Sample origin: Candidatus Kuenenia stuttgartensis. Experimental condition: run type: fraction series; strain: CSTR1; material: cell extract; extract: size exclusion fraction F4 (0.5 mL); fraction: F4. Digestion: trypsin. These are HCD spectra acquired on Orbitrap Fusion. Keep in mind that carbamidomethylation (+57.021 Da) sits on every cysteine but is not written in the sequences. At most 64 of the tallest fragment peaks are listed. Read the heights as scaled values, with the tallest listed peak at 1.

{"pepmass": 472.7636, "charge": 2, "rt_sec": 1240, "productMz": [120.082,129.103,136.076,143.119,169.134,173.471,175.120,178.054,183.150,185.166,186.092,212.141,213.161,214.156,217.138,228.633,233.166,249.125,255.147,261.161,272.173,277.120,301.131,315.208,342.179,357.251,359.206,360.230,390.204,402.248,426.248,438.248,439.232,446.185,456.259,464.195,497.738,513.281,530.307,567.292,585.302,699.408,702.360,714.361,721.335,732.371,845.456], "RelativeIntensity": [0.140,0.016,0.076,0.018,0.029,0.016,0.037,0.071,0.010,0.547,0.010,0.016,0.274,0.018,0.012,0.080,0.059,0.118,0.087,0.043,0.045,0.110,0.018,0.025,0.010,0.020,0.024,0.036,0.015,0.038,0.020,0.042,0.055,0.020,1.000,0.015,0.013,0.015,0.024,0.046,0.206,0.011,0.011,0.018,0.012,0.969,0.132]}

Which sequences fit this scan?
  VLFEPSPR: confident

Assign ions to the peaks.
120.082 is imm F, 175.120 is y1+, 185.166 is a2+, 213.161 is b2+, 228.633 is y4++, 233.166 is internal LF-CO, 249.125 is internal FE-CO, 255.147 is y2-NH3+, 261.161 is internal LF, 272.173 is y2+, 277.120 is internal FE, 342.179 is y3-NH3+, 359.206 is y3+, 360.230 is b3+, 390.204 is internal LFE, 438.248 is y4-H2O+, 439.232 is y4-NH3+, 456.259 is y4+, 567.292 is y5-H2O+, 585.302 is y5+, 714.361 is y6-H2O+, 732.371 is y6+, 845.456 is y7+

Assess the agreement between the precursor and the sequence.
Error -0.1 ppm vs. calculated m/z 472.7636.